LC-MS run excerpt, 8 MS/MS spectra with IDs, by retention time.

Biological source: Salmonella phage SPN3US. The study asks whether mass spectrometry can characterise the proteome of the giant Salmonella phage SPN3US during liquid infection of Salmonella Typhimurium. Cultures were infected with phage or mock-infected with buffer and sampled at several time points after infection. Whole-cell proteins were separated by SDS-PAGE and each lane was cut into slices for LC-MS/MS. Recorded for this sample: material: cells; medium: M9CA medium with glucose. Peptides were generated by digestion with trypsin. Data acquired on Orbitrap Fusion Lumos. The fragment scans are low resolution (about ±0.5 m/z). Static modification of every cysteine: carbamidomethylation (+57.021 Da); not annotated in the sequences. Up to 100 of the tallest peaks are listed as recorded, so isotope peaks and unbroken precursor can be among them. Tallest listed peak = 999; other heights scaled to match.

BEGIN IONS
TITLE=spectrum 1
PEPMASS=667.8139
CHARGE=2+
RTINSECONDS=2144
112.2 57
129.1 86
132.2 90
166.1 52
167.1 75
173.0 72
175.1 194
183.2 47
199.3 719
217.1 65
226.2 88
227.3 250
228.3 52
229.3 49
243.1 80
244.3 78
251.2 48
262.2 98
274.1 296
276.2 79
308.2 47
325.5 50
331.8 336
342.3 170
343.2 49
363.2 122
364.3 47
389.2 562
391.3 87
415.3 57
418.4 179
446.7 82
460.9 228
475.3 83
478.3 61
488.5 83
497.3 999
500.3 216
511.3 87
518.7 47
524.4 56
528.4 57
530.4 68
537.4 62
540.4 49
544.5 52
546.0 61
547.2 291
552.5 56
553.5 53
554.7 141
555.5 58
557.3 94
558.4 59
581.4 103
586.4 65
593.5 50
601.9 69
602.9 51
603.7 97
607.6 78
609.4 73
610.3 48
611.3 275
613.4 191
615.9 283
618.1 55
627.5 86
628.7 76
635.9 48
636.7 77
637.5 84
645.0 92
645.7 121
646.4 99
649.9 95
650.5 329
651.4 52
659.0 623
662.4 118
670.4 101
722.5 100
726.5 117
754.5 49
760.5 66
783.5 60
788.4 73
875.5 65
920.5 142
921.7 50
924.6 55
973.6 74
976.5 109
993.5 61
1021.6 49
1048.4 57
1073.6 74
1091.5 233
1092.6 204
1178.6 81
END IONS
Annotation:
m/z 175.1: y1 +R
m/z 262.2: y2 +S
m/z 418.4: y3 +R
m/z 547.2: y4 +E
m/z 662.4: y5 +D
m/z 331.8: y5(2+)
m/z 389.2: y6(2+) +D
m/z 446.7: y7(2+) +D
m/z 993.5: y8 +T
m/z 497.3: y8(2+)
m/z 611.3: y10(2+) +LD
m/z 227.3: b2 +LL
m/z 342.3: b3 +D
m/z 788.4: b7
m/z 1073.6: b9 +ER
m/z 976.5: y8-NH3
m/z 1091.5: y9-NH3
m/z 540.4: b5-H2O
m/z 199.3: a2
m/z 415.3: a4
m/z 659.0: prec-H2O(2+)
m/z 1092.6: y9-NH3 13C
First choice: LLDTDDDERSR
Match probability: 0.99
Not ruled out: -
Matched intensity: 46% | Bond coverage: 10 of 10 | Measured neutral mass: 1333.613 Da

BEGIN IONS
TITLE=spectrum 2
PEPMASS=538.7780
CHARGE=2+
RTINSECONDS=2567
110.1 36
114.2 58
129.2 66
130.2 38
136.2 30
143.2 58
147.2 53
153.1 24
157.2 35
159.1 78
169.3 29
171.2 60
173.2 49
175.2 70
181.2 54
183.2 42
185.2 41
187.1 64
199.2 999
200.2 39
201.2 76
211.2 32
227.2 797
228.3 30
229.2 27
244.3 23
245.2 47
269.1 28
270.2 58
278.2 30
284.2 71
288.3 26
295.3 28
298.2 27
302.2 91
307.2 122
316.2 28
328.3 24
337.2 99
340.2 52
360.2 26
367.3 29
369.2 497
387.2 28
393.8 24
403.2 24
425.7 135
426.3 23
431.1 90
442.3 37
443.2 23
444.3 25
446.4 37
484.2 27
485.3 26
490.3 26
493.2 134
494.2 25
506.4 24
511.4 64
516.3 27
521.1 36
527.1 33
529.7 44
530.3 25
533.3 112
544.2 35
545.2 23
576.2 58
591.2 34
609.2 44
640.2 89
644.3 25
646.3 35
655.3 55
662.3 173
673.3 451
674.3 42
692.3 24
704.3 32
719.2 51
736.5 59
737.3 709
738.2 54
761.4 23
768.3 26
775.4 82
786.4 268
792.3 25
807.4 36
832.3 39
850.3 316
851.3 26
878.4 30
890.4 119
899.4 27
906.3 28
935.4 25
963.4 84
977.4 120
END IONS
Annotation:
m/z 147.2: y1 +K
m/z 307.2: y2 +C
m/z 493.2: y4 +GE
m/z 640.2: y5 +M(+15.99)
m/z 737.3: y6 +P
m/z 369.2: y6(2+)
m/z 850.3: y7 +L
m/z 425.7: y7(2+)
m/z 963.4: y8 +I
m/z 227.2: b2 +II
m/z 340.2: b3 +L
m/z 719.2: y6-H2O
m/z 832.3: y7-H2O
m/z 199.2: a2
m/z 494.2: y4 13C
m/z 738.2: y6 13C
m/z 851.3: y7 13C
First choice: IILPM(+15.99)GECK
Match probability: 0.99
Not ruled out: -
Matched intensity: 49% | Bond coverage: 7 of 8 | Measured neutral mass: 1075.541 Da

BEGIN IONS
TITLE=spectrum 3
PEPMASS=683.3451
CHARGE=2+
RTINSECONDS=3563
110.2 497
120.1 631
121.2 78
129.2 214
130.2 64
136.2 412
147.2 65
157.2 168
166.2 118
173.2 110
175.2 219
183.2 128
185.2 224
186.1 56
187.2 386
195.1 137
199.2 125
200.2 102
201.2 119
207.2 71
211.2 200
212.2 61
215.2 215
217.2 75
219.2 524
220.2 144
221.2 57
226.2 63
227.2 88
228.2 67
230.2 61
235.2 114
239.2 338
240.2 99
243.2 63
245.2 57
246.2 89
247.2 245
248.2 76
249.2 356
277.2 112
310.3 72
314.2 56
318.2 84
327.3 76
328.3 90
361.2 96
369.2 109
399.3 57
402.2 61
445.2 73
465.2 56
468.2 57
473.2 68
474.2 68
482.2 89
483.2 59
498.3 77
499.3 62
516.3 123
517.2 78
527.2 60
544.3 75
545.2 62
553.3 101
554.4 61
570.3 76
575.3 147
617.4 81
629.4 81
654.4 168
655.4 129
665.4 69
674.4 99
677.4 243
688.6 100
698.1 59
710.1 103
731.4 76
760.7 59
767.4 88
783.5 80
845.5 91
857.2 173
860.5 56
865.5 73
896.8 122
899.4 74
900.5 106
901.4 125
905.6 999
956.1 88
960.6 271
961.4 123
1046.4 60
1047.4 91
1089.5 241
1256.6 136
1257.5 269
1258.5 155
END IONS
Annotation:
m/z 175.2: y1 +R
m/z 361.2: y2 +W
m/z 474.2: y3 +I
m/z 575.3: y4 +T
m/z 731.4: y6 +GV
m/z 845.5: y7 +N
m/z 960.6: y8 +D
m/z 1089.5: y9 +E
m/z 277.2: b2 +YL
m/z 157.2: y1-H2O
m/z 617.4: b5-H2O
m/z 249.2: a2
m/z 961.4: y8 13C
First choice: YLEDNGVTIWR
Match probability: 0.90
Not ruled out: -
Matched intensity: 15% | Bond coverage: 8 of 10 | Measured neutral mass: 1364.676 Da

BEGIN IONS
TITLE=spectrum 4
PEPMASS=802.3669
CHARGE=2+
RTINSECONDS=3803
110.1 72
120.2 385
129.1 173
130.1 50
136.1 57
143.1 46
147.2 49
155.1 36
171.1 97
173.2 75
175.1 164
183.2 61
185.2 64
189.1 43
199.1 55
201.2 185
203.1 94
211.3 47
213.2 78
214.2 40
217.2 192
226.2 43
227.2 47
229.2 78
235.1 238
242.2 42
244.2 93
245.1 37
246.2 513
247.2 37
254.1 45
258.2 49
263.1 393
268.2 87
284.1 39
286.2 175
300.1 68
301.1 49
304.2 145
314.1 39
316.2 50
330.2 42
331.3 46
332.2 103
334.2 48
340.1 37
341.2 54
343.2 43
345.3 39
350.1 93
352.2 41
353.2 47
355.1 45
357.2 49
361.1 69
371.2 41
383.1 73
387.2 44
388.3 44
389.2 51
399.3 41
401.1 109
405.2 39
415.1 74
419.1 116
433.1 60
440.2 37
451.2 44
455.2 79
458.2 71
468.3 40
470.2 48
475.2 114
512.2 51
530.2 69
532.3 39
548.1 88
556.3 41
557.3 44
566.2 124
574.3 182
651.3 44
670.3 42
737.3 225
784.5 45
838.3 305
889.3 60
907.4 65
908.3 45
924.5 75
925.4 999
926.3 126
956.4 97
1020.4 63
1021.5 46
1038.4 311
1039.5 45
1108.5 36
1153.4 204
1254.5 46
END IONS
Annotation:
m/z 175.1: y1 +R
m/z 246.2: y2 +A
m/z 361.1: y3 +D
m/z 475.2: y4 +N
m/z 574.3: y5 +V
m/z 737.3: y6 +Y
m/z 838.3: y7 +T
m/z 925.4: y8 +S
m/z 1038.4: y9 +I
m/z 1153.4: y10 +D
m/z 1254.5: y11 +T
m/z 263.1: b2 +FD
m/z 350.1: b3 +S
m/z 451.2: b4 +T
m/z 566.2: b5 +D
m/z 343.2: y3-H2O
m/z 458.2: y4-NH3
m/z 556.3: y5-H2O
m/z 557.3: y5-NH3
m/z 907.4: y8-H2O
m/z 1020.4: y9-H2O
m/z 332.2: b3-H2O
m/z 433.1: b4-H2O
m/z 548.1: b5-H2O
m/z 235.1: a2
m/z 651.3: a6
m/z 136.1: immonium Y
m/z 908.3: y8-H2O 13C
m/z 926.3: y8 13C
m/z 1039.5: y9 13C
First choice: FDSTDISTYVNDAR
Match probability: 0.99
Not ruled out: -
Matched intensity: 51% | Bond coverage: 12 of 13 | Measured neutral mass: 1602.719 Da

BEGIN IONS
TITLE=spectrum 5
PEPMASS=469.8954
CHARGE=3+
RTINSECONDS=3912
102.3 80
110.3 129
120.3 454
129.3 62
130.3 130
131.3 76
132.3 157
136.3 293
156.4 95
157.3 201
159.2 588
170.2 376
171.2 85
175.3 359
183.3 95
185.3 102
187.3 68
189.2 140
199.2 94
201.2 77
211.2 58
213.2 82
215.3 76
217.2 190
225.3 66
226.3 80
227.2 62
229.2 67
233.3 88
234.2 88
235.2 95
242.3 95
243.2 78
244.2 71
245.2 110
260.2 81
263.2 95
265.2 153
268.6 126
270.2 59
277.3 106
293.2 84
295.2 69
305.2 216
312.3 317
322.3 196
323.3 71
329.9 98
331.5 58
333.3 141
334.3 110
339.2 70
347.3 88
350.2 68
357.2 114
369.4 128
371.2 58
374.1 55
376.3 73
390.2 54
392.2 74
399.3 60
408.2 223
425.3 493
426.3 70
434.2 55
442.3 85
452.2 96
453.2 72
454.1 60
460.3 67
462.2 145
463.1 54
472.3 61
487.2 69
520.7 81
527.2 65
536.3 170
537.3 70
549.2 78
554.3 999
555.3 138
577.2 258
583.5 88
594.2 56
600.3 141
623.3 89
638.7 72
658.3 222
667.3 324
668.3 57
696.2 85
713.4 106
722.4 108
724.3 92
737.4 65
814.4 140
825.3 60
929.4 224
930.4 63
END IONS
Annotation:
m/z 175.3: y1 +R
m/z 312.3: y2 +H
m/z 425.3: y3 +L
m/z 213.2: y3(2+)
m/z 554.3: y4 +E
m/z 667.3: y5 +I
m/z 814.4: y6 +F
m/z 929.4: y7 +D
m/z 350.2: b2 +WY
m/z 594.2: b4 +ED
m/z 371.2: b5(2+) +F
m/z 295.2: y2-NH3
m/z 536.3: y4-H2O
m/z 110.3: immonium H
m/z 120.3: immonium F
m/z 136.3: immonium Y
m/z 159.2: immonium W
m/z 426.3: y3 13C
m/z 555.3: y4 13C
m/z 668.3: y5 13C
m/z 930.4: y7 13C
First choice: WYEDFIELHR
Match probability: 0.99
Not ruled out: -
Matched intensity: 39% | Bond coverage: 8 of 9 | Measured neutral mass: 1406.664 Da

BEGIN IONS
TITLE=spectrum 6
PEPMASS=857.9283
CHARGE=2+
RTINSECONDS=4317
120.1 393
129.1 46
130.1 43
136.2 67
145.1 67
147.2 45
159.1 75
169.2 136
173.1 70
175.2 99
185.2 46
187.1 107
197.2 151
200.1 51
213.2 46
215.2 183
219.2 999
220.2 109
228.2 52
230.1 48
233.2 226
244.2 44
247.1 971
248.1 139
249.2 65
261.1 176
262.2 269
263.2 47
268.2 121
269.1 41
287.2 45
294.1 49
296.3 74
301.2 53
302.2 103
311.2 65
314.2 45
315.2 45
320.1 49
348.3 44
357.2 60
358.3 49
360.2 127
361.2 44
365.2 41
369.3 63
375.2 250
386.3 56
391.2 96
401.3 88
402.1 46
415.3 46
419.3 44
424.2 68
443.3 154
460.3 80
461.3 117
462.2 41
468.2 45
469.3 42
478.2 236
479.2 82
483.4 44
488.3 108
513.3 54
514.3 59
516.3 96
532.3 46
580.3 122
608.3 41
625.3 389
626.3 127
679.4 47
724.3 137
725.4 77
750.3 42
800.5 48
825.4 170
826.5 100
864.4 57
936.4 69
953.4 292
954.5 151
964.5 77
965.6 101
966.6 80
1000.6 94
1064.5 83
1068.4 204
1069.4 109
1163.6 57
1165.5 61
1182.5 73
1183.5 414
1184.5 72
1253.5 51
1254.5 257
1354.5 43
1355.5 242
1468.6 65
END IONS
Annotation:
m/z 147.2: y1 +K
m/z 294.1: y2 +M(+15.99)
m/z 365.2: y3 +A
m/z 580.3: y5 +TN
m/z 679.4: y6 +V
m/z 750.3: y7 +A
m/z 864.4: y8 +N
m/z 1064.5: y10 +SL
m/z 261.1: b2 +M(+15.99)I
m/z 375.2: b3 +N
m/z 488.3: b4 +L
m/z 965.6: b8
m/z 129.1: y1-H2O
m/z 461.3: y4-H2O
m/z 357.2: b3-H2O
m/z 120.1: a1
m/z 233.2: a2
m/z 460.3: a4
m/z 136.2: immonium Y
First choice: M(+15.99)INLYSLNAVTNAM(+15.99)K
Match probability: 0.90
Not ruled out: FVITANDQTVFSESR picked at isotope +1 (confidence 0.05)
Different peptides fit this precursor.
Matched intensity: 18% | Bond coverage: 11 of 14 | Measured neutral mass: 1713.842 Da

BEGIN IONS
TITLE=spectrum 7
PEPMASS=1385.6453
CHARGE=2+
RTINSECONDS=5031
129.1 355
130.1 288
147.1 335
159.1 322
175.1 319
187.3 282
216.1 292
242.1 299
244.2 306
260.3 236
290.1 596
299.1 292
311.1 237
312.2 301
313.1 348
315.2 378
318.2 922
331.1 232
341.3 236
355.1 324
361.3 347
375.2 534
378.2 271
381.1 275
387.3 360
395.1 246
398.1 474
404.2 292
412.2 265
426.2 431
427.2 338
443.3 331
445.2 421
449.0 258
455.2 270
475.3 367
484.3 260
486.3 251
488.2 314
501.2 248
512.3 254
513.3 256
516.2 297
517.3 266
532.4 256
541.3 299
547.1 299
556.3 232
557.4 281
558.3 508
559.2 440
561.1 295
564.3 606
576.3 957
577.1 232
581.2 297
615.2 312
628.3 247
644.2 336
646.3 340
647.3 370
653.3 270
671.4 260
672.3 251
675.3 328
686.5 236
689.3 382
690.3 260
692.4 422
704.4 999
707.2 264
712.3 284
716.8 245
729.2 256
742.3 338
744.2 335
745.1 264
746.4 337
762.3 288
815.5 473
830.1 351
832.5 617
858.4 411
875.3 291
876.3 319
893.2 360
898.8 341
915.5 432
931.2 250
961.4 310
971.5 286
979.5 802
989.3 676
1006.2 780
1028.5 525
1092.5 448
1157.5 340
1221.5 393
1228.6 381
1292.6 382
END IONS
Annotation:
m/z 147.1: y1 +K
m/z 260.3: y2 +L
m/z 361.3: y3 +T
m/z 475.3: y4 +N
m/z 576.3: y5 +T
m/z 647.3: y6 +A
m/z 704.4: y7 +G
m/z 832.5: y8 +Q
m/z 979.5: y9 +M(+15.99)
m/z 1092.5: y10 +L
m/z 1221.5: y11 +E
m/z 1292.6: y12 +A
m/z 318.2: b2 +WM
m/z 449.0: b3 +M
m/z 564.3: b4 +D
m/z 692.4: b5 +Q
m/z 893.2: b7 +SN
m/z 129.1: y1-H2O
m/z 242.1: y2-H2O
m/z 686.5: y7-H2O
m/z 675.3: b5-NH3
m/z 762.3: b6-NH3
m/z 875.3: b7-H2O
m/z 876.3: b7-NH3
m/z 290.1: a2
m/z 577.1: y5 13C
First choice: WMMDQSNIGSGATVAELM(+15.99)QGATNTLK
Match probability: 0.99
Not ruled out: -
Matched intensity: 33% | Bond coverage: 17 of 25 | Measured neutral mass: 2769.276 Da

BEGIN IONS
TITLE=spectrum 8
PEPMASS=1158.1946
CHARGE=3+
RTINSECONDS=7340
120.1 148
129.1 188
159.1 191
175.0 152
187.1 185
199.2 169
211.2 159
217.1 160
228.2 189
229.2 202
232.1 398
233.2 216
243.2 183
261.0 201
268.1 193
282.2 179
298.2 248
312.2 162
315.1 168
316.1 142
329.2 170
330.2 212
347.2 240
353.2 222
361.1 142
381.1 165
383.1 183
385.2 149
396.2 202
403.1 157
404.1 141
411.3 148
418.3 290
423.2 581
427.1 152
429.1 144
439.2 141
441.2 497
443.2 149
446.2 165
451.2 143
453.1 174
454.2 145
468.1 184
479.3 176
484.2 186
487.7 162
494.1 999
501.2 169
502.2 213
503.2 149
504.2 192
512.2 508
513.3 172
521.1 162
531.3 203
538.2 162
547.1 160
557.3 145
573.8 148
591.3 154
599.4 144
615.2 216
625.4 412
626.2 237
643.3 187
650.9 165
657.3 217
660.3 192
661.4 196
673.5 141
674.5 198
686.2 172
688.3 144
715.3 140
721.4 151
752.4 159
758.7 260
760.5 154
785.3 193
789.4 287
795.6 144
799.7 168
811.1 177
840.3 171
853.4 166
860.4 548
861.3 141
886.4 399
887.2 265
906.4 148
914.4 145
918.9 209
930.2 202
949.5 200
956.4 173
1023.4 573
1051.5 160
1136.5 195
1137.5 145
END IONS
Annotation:
m/z 175.0: y1 +R
m/z 232.1: y2 +G
m/z 347.2: y3 +D
m/z 418.3: y4 +A
m/z 531.3: y5 +L
m/z 660.3: y6 +E
m/z 789.4: y7 +E
m/z 860.4: y8 +A
m/z 1023.4: y9 +Y
m/z 1136.5: y10 +L
m/z 441.2: b4
m/z 512.2: b5 +A
m/z 625.4: b6 +L
m/z 886.4: b8 +NF
m/z 329.2: y3-H2O
m/z 643.3: y6-NH3
m/z 423.2: b4-H2O
m/z 494.1: b5-H2O
m/z 721.4: b7-H2O
m/z 312.2: a3
m/z 120.1: immonium F
m/z 861.3: y8 13C
m/z 887.2: b8 13C
First choice: (-17.03)-QDLTALNFVTIDSASTEDMDDALYAEELADGR
Match probability: 0.99
Not ruled out: -
Matched intensity: 37% | Bond coverage: 14 of 31 | Measured neutral mass: 3471.562 Da